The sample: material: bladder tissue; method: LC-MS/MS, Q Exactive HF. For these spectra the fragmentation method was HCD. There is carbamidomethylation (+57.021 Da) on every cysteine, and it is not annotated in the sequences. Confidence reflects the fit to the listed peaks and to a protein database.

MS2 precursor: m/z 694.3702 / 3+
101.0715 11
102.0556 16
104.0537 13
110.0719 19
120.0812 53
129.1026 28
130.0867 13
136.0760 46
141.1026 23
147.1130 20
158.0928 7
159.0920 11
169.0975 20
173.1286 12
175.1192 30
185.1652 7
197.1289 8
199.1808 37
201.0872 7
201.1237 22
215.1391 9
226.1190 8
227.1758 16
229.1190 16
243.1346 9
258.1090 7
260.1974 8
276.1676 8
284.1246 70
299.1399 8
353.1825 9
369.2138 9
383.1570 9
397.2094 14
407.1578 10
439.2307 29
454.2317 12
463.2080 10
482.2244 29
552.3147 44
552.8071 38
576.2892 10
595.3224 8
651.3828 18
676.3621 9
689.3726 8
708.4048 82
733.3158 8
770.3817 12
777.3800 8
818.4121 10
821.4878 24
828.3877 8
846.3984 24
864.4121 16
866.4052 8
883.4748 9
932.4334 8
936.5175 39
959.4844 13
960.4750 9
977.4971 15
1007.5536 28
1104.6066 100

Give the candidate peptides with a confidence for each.
IIGSSGFDSIPADLGVIYTR - 99%

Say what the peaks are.
y10 1104.6066
y6 708.4048
internal PAD 284.1246
immonium F 120.0812
immonium Y 136.0760
y4 552.3147
y8 936.5175
y10(2+) 552.8071
a2 199.1808
y1 175.1192
y3 439.2307
y9 1007.5536
y7 821.4878
b9-18 846.3984
internal PA-28 141.1026
internal SI 201.1237
internal PA 169.0975
y5 651.3828
internal DL 229.1190
b2 227.1758
b9 864.4121
b10 977.4971
internal IPAD 397.2094
b10-18 959.4844
internal SI-28 173.1286
internal PADLG 454.2317
internal SGFD 407.1578
internal SIPA 369.2138
y2 276.1676
b8 777.3800
y1-17 158.0928

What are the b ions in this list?
b2, b8, b9 and b10.

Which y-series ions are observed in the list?
y1, y2, y3, y4, y5, y6, y7, y8, y9 and y10.

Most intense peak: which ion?
The ion y10 gives the peak at m/z 1104.6066; it corresponds to the last 10 residues (PADLGVIYTR), charge 1+.